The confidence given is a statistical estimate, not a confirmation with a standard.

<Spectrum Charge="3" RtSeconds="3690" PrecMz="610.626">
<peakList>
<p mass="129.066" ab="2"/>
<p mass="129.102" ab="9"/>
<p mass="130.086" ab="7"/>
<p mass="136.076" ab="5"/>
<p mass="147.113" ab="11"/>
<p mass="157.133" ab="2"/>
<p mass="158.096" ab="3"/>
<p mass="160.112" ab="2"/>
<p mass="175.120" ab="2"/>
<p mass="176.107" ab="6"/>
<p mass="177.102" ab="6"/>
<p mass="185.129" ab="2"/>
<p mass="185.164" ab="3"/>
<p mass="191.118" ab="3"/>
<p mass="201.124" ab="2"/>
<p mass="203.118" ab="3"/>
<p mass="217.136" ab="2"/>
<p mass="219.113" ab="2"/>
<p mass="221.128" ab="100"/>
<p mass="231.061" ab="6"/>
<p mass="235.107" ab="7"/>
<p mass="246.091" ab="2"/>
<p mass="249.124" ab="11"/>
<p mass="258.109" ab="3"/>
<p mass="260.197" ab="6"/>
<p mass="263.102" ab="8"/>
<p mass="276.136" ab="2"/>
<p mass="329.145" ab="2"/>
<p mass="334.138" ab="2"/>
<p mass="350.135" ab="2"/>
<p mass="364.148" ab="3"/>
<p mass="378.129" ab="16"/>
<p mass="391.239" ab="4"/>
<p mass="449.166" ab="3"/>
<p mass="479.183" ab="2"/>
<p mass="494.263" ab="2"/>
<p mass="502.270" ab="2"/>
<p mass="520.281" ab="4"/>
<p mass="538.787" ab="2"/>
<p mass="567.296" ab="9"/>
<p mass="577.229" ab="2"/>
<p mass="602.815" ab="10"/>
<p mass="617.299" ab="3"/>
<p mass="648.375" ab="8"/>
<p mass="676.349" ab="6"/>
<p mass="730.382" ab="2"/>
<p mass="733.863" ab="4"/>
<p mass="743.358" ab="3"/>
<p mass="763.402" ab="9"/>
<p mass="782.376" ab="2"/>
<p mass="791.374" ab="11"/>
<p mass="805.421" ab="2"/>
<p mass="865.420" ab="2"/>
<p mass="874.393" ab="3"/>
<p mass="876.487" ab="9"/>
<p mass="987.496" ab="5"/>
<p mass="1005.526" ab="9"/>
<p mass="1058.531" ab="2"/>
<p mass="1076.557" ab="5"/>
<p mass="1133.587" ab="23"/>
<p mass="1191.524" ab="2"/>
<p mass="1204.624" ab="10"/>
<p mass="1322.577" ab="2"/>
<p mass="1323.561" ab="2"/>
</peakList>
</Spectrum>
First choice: TFDDFAGAEIDKEMLK [almost certain, 99%]
Mods: none | Molecular formula: C81H124N18O28S | Calculated mass: 1828.8553 Da | Matched intensity: 82% | Cleavages seen: 14 of 15 | Residues the ladder does not order: T1-F2
Matched peaks: 129.066 [int. AG], 129.102 [y1-H2O], 130.086 [y1-NH3], 147.113 [y1], 191.118 [int. FA-CO], 219.113 [int. FA], 221.128 [a2], 231.061 [int. DD], 235.107 [int. FD-CO], 249.124 [b2], 258.109 [int. GAE], 260.197 [y2], 263.102 [int. FD], 276.136 [int. FAG], 329.145 [int. AGAE], 334.138 [int. DFA], 364.148 [b3], 378.129 [int. FDD], 391.239 [y3], 449.166 [int. DDFA], 494.263 [y8-H2O++], 502.270 [y4-H2O], 520.281 [y4], 538.787 [y9++], 567.296 [y10++], 602.815 [y11++], 648.375 [y5], 676.349 [y12++], 733.863 [y13++], 763.402 [y6], 782.376 [y14-H2O++], 791.374 [y14++], 876.487 [y7], 1005.526 [y8], 1076.557 [y9], 1133.587 [y10], 1204.624 [y11]

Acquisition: The analysed material came from Maribacter sp. MAR_2009_72. Sample conditions: strain: MAR_2009_72 (DSM 29384); material: cells; medium: HaHa_100V with 0.3 g/L casamino acids; treatment: galactose; dose: 2 g/L; time: harvest at OD600 0.25. Peptides were generated by digestion with trypsin. Fragmentation: HCD; instrument: Q Exactive HF.